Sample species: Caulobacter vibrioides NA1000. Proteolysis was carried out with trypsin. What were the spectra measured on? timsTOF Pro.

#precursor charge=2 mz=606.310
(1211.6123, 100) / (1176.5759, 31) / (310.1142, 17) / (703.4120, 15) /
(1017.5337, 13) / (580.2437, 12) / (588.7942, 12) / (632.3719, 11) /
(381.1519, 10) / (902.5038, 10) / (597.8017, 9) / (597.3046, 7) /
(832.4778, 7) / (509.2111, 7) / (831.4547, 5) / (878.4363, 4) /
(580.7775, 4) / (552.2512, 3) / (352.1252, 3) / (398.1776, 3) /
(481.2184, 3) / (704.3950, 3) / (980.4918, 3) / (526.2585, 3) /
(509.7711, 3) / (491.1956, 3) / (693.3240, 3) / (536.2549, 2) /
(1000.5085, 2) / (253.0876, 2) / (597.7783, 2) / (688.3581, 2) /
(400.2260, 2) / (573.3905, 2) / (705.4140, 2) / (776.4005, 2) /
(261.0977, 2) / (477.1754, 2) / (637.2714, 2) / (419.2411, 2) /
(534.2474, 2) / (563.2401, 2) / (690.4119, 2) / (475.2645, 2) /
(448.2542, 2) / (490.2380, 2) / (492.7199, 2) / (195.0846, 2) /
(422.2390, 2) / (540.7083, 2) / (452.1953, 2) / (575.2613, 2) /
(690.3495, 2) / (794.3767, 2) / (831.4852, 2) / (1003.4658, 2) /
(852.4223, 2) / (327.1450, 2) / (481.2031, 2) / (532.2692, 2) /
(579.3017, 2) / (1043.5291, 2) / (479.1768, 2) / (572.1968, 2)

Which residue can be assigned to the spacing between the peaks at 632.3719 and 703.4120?
The observed gap, 71.0401, agrees with the residue mass of alanine (A), 71.0371.

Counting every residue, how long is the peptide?
A total of 12 residues.

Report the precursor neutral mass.
Evaluating 2 × (m/z − 1.00728) gives 1210.605 Da.

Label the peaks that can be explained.
* 632.3719 = y_6+
* 703.4120 = y_7+ +A
* 831.4547 = y_8+ +Q
* 902.5038 = y_9+ +A
* 1017.5337 = y_10+ +D
* 195.0846 = b_2+ +GH
* 310.1142 = b_3+ +D
* 381.1519 = b_4+ +A
* 509.2111 = b_5+ +Q
* 580.2437 = b_6+ +A
* 693.3240 = b_7+ +L
* 794.3767 = b_8+ +T
* 400.2260 = y_4-H2O+
* 1000.5085 = y_10-NH3+
* 491.1956 = b_5-H2O+
* 481.2184 = a_5+
* 552.2512 = a_6+
* 597.3046 = precursor-H2O++
* 597.8017 = precursor-NH3++
* 1211.6123 = precursor+

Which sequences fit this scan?
  GHDAQALTTAAR (99%)

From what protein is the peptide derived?
Ribonuclease, CafA family (CCNA_02426, A0A0H3C9R2), residues 228 to 239.

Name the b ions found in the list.
b2, b3, b4, b5, b6, b7 and b8.